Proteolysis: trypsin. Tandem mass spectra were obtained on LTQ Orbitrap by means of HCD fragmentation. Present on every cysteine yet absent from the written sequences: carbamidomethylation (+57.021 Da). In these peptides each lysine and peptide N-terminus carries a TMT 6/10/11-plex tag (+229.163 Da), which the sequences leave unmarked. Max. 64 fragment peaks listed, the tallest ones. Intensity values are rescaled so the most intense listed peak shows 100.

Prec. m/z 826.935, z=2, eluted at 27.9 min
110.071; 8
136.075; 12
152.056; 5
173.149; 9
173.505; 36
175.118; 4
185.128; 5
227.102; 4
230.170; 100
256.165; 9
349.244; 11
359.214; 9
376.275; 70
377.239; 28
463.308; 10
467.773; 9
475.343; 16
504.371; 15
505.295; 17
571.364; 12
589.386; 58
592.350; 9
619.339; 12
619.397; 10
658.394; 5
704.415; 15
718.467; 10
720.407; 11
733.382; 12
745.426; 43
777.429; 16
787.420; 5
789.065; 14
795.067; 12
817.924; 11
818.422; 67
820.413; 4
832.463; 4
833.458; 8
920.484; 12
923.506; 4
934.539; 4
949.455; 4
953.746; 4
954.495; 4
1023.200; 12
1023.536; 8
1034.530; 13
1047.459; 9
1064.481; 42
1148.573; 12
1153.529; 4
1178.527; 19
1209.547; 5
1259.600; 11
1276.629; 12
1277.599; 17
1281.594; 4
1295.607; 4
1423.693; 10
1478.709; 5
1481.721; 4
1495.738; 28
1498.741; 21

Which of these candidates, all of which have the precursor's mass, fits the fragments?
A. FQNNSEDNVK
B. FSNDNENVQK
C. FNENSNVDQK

A, i.e. FQNNSEDNVK.

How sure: 99%
Annotated peaks:
mz,ion
376.275,y1
475.343,y2
589.386,y3
704.415,y4
833.458,y5
920.484,y6
1034.530,y7
1148.573,y8
1276.629,y9
377.239,b1
505.295,b2
619.339,b3
733.382,b4
820.413,b5
949.455,b6
1064.481,b7
1178.527,b8
1277.599,b9
1047.459,b7-NH3
349.244,a1
817.924,p-H2O²⁺
818.422,p-NH3²⁺
230.170,cleaved tag